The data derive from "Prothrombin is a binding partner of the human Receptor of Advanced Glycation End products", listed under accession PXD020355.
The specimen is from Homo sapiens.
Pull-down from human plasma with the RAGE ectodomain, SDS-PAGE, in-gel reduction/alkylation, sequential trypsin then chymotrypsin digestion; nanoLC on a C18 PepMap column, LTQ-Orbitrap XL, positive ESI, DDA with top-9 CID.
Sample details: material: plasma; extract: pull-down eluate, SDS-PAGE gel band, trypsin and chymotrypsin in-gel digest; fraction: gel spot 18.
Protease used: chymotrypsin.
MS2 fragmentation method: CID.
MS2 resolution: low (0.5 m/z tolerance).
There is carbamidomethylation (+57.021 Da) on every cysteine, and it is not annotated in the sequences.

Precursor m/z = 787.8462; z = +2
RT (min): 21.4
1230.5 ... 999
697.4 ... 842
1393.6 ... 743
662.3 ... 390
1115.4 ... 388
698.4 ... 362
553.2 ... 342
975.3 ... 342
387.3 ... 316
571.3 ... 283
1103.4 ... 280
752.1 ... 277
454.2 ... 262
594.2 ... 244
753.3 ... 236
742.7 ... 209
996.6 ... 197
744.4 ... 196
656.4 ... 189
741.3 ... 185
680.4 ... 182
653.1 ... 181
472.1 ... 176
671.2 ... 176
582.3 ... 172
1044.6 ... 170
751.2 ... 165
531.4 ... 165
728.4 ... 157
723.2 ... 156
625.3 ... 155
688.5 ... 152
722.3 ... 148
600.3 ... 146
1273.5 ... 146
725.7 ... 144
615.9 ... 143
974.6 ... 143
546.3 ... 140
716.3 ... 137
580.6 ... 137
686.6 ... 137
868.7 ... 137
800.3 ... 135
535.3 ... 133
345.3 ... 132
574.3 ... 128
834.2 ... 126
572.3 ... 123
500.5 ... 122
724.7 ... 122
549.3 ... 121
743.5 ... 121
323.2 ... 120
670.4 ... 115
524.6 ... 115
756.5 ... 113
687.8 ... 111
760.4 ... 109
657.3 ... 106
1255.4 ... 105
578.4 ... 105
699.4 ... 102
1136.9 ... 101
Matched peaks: 975.3 -> y8, 1103.4 -> y9 +Q, 1273.5 -> y11 +GL, 600.3 -> b6, 671.2 -> b7 +A, 800.3 -> b8 +E, 1115.4 -> b11 +DEA, 1230.5 -> b12 +D, 1393.6 -> b13 +Y, 1255.4 -> y11-H2O, 454.2 -> b5-H2O, 582.3 -> b6-H2O
Possible identities:
#1 TISGLQAEDEADYY 0.99
Elemental formula: C68H99N15O28
Mass error: -0.3 ppm
Residues the ladder does not order: T1-S3, G4-L5, D9-A11